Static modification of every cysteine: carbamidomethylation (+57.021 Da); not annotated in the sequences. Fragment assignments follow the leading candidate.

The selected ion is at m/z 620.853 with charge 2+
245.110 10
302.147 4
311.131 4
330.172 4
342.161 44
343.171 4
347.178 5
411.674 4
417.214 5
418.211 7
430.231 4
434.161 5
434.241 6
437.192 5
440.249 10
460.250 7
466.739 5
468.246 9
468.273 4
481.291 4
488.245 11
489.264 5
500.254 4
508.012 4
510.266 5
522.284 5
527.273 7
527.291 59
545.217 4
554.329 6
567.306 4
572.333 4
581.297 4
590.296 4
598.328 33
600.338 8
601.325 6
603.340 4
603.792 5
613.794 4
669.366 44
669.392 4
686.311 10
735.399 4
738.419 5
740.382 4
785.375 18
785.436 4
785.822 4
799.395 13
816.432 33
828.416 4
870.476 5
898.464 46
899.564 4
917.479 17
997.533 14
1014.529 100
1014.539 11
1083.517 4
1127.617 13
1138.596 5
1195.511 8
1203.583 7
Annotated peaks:
527.291,y5
669.366,y7
816.432,y8
598.328,y6
917.479,y9
1127.617,y11
1014.539,y10
488.245,int PTFAA
554.329,b5-H2O
510.266,y5-NH3
417.214,int PTFA
581.297,y6-NH3
Leading candidate: ILPTFAAPPASR
Probability correct: 0.99
Not ruled out: none
Modifications: none
Monoisotopic mass: 1239.6976 Da
Intensity explained: 34%
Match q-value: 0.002
Protein: Uncharacterized RNA methyltransferase CC_1326 (CC_1326, Q9A8M7)
Position in protein: 102-113
Observed mass: 1239.691 Da
Cleavage: one end was not made by the enzyme
Residues whose order the peaks leave open: P8-R12

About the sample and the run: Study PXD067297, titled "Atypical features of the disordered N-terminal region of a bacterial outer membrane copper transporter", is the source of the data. The sample was taken from Caulobacter vibrioides NA1000. Caulobacter vibrioides strains with mutated or truncated PcoB (outer membrane copper transporter) and PcoA were compared by proteomics of periplasmic/outer membrane fractions. The study asks how the PcoB N-terminal domain affects PcoA and PcoB abundance and stability. Recorded for this sample: strain: NA1000; medium: PYE. Enzyme used for proteolysis: trypsin. The data come from timsTOF Pro.